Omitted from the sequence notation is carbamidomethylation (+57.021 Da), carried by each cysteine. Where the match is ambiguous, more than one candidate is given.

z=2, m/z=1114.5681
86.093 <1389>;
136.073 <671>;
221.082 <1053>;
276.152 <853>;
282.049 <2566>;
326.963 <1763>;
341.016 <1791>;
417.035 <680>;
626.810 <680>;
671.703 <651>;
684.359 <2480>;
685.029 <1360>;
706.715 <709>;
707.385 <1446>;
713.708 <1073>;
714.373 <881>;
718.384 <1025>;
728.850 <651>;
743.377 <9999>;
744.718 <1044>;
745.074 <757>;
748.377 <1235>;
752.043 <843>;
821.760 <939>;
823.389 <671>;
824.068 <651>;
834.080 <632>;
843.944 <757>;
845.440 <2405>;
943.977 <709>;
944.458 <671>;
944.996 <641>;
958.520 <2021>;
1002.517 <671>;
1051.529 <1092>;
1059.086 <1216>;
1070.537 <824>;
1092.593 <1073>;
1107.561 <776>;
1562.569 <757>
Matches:
1. YSIDETTLFSILQNDLVEK	about even, 60%
What each peak is:
136.07 Imm-Y
276.15 y2
845.44 y7
958.52 y8

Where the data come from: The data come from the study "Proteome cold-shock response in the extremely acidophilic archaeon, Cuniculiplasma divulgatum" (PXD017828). Sample from Cuniculiplasma divulgatum. Sample conditions: strain: S5 (JCM 30642T); material: cells; medium: modified DSMZ medium 88. Digestion protease: trypsin.